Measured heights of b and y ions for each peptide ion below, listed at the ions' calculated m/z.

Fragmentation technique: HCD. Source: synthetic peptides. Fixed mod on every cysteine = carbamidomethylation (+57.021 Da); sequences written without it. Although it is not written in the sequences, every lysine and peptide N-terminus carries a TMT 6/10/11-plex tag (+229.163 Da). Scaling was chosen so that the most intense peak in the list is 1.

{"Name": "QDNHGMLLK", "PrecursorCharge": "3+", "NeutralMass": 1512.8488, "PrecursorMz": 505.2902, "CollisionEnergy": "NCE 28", "m_z": [301.726, 362.682, 376.276, 391.193, 456.713, 464.286, 473.256, 489.360, 513.255, 521.307, 569.797, 587.299, 602.444, 724.358, 733.484, 781.379, 790.506], "intensity": [0.01, 0.35, 0.42, 1.00, 0.60, 0.05, 0.01, 0.65, 0.39, 0.02, 0.06, 0.15, 0.45, 0.05, 0.16, 0.02, 0.21], "assignment": ["y(3)++", "b(4)++", "y(1)", "b(5)++", "b(6)++", "y(6)++", "b(2)", "y(2)", "b(7)++", "y(7)++", "b(8)++", "b(3)", "y(3)", "b(4)", "y(4)", "b(5)", "y(5)"]}

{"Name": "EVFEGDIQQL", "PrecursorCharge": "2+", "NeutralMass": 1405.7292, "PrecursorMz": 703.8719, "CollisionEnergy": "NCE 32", "m_z": [132.102, 260.160, 359.213, 388.219, 458.281, 605.350, 734.392, 791.414, 906.441, 1019.525, 1147.583], "intensity": [0.04, 0.11, 0.06, 0.03, 0.13, 0.13, 0.13, 0.06, 1.00, 0.32, 0.24], "assignment": ["y(1)", "y(2)", "b(1)", "y(3)", "b(2)", "b(3)", "b(4)", "b(5)", "b(6)", "b(7)", "b(8)"]}

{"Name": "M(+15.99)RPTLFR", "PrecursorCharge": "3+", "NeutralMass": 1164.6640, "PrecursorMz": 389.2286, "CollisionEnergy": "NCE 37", "m_z": [175.119, 218.139, 267.157, 317.190, 322.187, 366.207, 377.206, 395.240, 422.749, 435.271, 536.319, 633.372], "intensity": [0.94, 0.03, 0.04, 0.20, 0.52, 0.04, 0.04, 0.46, 0.45, 0.67, 0.49, 1.00], "assignment": ["y(1)", "y(3)++", "b(2)++", "y(5)++", "y(2)", "b(4)++", "b(1)", "y(6)++", "b(5)++", "y(3)", "y(4)", "y(5)"]}

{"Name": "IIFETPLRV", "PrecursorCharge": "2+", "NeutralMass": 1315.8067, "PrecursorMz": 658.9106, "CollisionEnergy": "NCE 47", "m_z": [118.086, 274.187, 343.254, 387.271, 456.338, 484.324, 585.372, 600.371, 603.407, 714.414, 732.449, 833.497, 861.483, 930.550, 974.567], "intensity": [0.01, 0.10, 1.00, 0.03, 0.78, 0.20, 0.27, 0.02, 0.47, 0.04, 0.64, 0.25, 0.07, 0.03, 0.10], "assignment": ["y(1)", "y(2)", "b(1)", "y(3)", "b(2)", "y(4)", "y(5)", "b(8)++", "b(3)", "y(6)", "b(4)", "b(5)", "y(7)", "b(6)", "y(8)"]}

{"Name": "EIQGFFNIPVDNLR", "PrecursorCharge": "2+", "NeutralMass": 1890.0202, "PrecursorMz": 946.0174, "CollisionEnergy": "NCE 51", "m_z": [175.119, 288.203, 359.213, 402.246, 472.297, 517.273, 600.355, 657.377, 713.394, 804.445, 951.514, 1065.557], "intensity": [0.45, 0.08, 1.00, 0.26, 0.27, 0.02, 0.24, 0.32, 0.05, 0.13, 0.02, 0.02], "assignment": ["y(1)", "y(2)", "b(1)", "y(3)", "b(2)", "y(4)", "b(3)", "b(4)", "y(6)", "b(5)", "b(6)", "b(7)"]}

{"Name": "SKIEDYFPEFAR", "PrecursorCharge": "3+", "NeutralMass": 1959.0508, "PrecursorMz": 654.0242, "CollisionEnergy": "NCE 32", "m_z": [175.119, 246.156, 310.164, 317.202, 337.734, 383.698, 393.224, 394.276, 458.797, 516.310, 522.267, 597.842, 619.320, 671.376, 719.903, 766.388, 784.424, 822.435, 857.958, 893.477, 929.452, 1031.614, 1044.479, 1173.521, 1194.677, 1286.605, 1341.745], "intensity": [0.20, 0.01, 0.04, 0.02, 0.07, 0.01, 0.21, 0.07, 0.18, 1.00, 0.01, 0.28, 0.23, 0.55, 0.03, 0.07, 0.47, 0.04, 0.10, 0.14, 0.38, 0.02, 0.09, 0.05, 0.03, 0.03, 0.04], "assignment": ["y(1)", "y(2)", "y(5)++", "b(1)", "b(2)++", "y(6)++", "y(3)", "b(3)++", "b(4)++", "b(5)++", "y(4)", "b(6)++", "y(5)", "b(7)++", "b(8)++", "y(6)", "b(9)++", "y(11)++", "b(10)++", "b(11)++", "y(7)", "b(5)", "y(8)", "y(9)", "b(6)", "y(10)", "b(7)"]}

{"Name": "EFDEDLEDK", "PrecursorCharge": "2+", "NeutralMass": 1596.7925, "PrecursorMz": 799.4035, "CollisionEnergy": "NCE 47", "m_z": [359.213, 376.276, 491.303, 506.281, 620.345, 621.308, 733.429, 750.351, 848.456, 865.378, 977.499, 978.462, 1107.504], "intensity": [1.00, 0.84, 0.18, 0.19, 0.09, 0.67, 0.08, 0.12, 0.03, 0.43, 0.02, 0.03, 0.02], "assignment": ["b(1)", "y(1)", "y(2)", "b(2)", "y(3)", "b(3)", "y(4)", "b(4)", "y(5)", "b(5)", "y(6)", "b(6)", "b(7)"]}

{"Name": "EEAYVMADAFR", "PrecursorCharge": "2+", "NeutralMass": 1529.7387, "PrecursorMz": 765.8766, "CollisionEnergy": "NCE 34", "m_z": [175.119, 322.187, 359.213, 393.224, 488.255, 508.251, 559.292, 579.289, 710.329, 722.356, 809.397, 821.424, 952.465, 972.461, 1023.502, 1043.498, 1138.529, 1172.541, 1209.566, 1356.634], "intensity": [0.35, 0.04, 0.21, 1.00, 0.22, 0.03, 0.18, 0.03, 0.06, 0.27, 0.06, 0.29, 0.09, 0.05, 0.04, 0.09, 0.28, 0.10, 0.07, 0.04], "assignment": ["y(1)", "y(2)", "b(1)", "y(3)", "b(2)", "y(4)", "b(3)", "y(5)", "y(6)", "b(4)", "y(7)", "b(5)", "b(6)", "y(8)", "b(7)", "y(9)", "b(8)", "y(10)", "b(9)", "b(10)"]}

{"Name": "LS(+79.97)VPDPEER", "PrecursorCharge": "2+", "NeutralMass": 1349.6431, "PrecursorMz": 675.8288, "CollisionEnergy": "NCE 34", "m_z": [175.119, 304.162, 343.254, 510.253, 530.257, 609.321, 742.337, 821.401, 841.405], "intensity": [0.15, 0.24, 0.12, 0.03, 1.00, 0.03, 0.03, 0.10, 0.02], "assignment": ["y(1)", "y(2)", "b(1)", "b(2)", "y(4)", "b(3)", "y(6)", "b(5)", "y(7)"]}

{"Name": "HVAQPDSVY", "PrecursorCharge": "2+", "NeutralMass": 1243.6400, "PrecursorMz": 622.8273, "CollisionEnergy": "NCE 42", "m_z": [182.081, 281.150, 333.200, 367.229, 439.240, 466.298, 537.335, 665.393, 877.473, 964.505], "intensity": [0.10, 0.02, 0.18, 0.93, 0.02, 0.73, 1.00, 0.74, 0.05, 0.01], "assignment": ["y(1)", "y(2)", "b(4)++", "b(1)", "b(6)++", "b(2)", "b(3)", "b(4)", "b(6)", "b(7)"]}

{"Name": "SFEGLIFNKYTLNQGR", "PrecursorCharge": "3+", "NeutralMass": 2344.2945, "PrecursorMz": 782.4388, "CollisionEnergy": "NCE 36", "m_z": [175.119, 232.140, 317.202, 360.199, 464.271, 474.242, 587.326, 593.313, 604.851, 650.335, 661.873, 688.374, 735.407, 747.940, 763.419, 791.949, 829.471, 848.491, 851.437, 876.503, 877.002, 879.995, 936.537, 941.523, 993.559, 1015.057, 1023.571, 1057.588, 1086.099, 1137.614, 1208.695, 1322.738, 1469.806, 1582.890, 1752.996], "intensity": [0.43, 0.14, 0.45, 0.14, 0.21, 0.21, 0.19, 0.48, 0.17, 0.55, 0.21, 0.31, 0.62, 0.48, 1.00, 0.21, 0.31, 0.14, 0.40, 0.57, 0.40, 0.36, 0.19, 0.19, 0.21, 0.26, 0.17, 0.10, 0.45, 0.12, 0.10, 0.17, 0.19, 0.07, 0.02], "assignment": ["y(1)", "y(2)", "b(1)", "y(3)", "b(2)", "y(4)", "y(5)", "b(3)", "y(8)++", "b(4)", "y(9)++", "y(6)", "y(10)++", "b(9)++", "b(5)", "y(11)++", "b(10)++", "y(12)++", "y(7)", "b(6)", "y(13)++", "b(11)++", "b(12)++", "y(14)++", "b(13)++", "y(15)++", "b(7)", "b(14)++", "b(15)++", "b(8)", "y(8)", "y(9)", "y(10)", "y(11)", "y(13)"]}

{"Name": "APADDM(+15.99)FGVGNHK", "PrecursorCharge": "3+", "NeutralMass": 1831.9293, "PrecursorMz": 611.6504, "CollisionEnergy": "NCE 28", "m_z": [257.171, 301.207, 314.192, 342.703, 376.276, 392.237, 420.748, 469.297, 494.282, 513.335, 567.800, 584.324, 625.313, 627.378, 682.827, 684.399, 699.351, 729.338, 766.872, 840.489, 846.386, 993.455, 1050.476, 1149.545, 1206.566, 1320.609], "intensity": [0.53, 0.51, 0.29, 1.00, 0.71, 0.38, 0.49, 0.11, 0.26, 0.54, 0.37, 0.84, 0.27, 0.29, 0.02, 0.98, 0.60, 0.12, 0.30, 0.18, 0.31, 0.09, 0.16, 0.08, 0.03, 0.04], "assignment": ["y(2)++", "b(1)", "y(3)++", "y(4)++", "y(1)", "y(5)++", "y(6)++", "b(3)", "y(7)++", "y(2)", "y(8)++", "b(4)", "y(9)++", "y(3)", "y(10)++", "y(4)", "b(5)", "b(12)++", "y(12)++", "y(6)", "b(6)", "b(7)", "b(8)", "b(9)", "b(10)", "b(11)"]}

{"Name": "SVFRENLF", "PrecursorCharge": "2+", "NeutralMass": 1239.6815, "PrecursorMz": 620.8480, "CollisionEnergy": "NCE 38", "m_z": [166.086, 279.170, 317.202, 360.224, 416.271, 424.745, 481.766, 538.309, 563.339, 678.357, 825.425, 848.483, 924.494, 962.526, 1075.610], "intensity": [0.36, 0.23, 0.38, 0.47, 0.64, 0.26, 1.00, 0.43, 0.74, 0.09, 0.21, 0.05, 0.24, 0.10, 0.03], "assignment": ["y(1)", "y(2)", "b(1)", "b(4)++", "b(2)", "b(5)++", "b(6)++", "b(7)++", "b(3)", "y(5)", "y(6)", "b(5)", "y(7)", "b(6)", "b(7)"]}

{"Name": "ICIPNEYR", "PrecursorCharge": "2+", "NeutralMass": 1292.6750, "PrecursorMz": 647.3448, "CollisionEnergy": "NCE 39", "m_z": [175.119, 338.182, 343.254, 467.225, 476.221, 503.285, 581.268, 616.369, 678.321, 713.422, 791.405, 827.465, 951.435, 956.507], "intensity": [0.62, 1.00, 0.38, 0.03, 0.03, 0.80, 0.02, 0.52, 0.22, 0.01, 0.06, 0.10, 0.16, 0.10], "assignment": ["y(1)", "y(2)", "b(1)", "y(3)", "y(7)++", "b(2)", "y(4)", "b(3)", "y(5)", "b(4)", "y(6)", "b(5)", "y(7)", "b(6)"]}